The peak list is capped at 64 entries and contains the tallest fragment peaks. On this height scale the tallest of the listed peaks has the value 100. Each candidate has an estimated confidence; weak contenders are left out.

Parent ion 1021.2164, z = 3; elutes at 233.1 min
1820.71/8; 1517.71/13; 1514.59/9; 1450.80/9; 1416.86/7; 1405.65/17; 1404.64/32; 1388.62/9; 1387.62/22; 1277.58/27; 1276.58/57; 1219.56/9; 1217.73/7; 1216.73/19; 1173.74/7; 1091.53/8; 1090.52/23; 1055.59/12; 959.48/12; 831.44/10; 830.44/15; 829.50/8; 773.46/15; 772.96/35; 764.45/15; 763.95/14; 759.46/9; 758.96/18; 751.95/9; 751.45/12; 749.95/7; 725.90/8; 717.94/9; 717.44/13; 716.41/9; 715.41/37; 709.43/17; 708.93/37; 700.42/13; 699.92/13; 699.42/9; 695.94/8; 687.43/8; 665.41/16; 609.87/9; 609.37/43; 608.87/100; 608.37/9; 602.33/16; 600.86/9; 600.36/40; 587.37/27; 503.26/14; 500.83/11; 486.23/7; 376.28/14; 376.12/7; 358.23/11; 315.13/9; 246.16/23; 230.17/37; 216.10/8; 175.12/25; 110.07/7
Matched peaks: 376.28 y1+, 600.86 y8++, 1517.71 y11+, 759.46 y11++, 602.33 y14+++, 1173.74 y18++, 829.50 b6+, 665.41 b10++, 708.93 b11++, 772.96 b12++, 358.23 y1-H2O+, 687.43 y4-H2O+, 699.42 b5-NH3+, 1055.59 b8-NH3+, 763.95 b12-H2O++
Top hit: (tmt)-SALQSINEWASQTTDGK(succ)LPEVTK(tmt)
Estimated probability: 25%
Measured neutral mass: 3060.627 Da

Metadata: Organism: Mus musculus. The sample: strain: C57BL/6 background; material: tibialis anterior muscle; health: mixed: healthy and Duchenne muscular dystrophy models; time: 16 weeks of age; multiplexed genotypes: wild type, mdx, mdx52 (3 mice each). The peptides result from digestion with trypsin. Run on Q Exactive, fragmented with HCD. Low-resolution MS/MS; allow 0.5 m/z on fragment masses.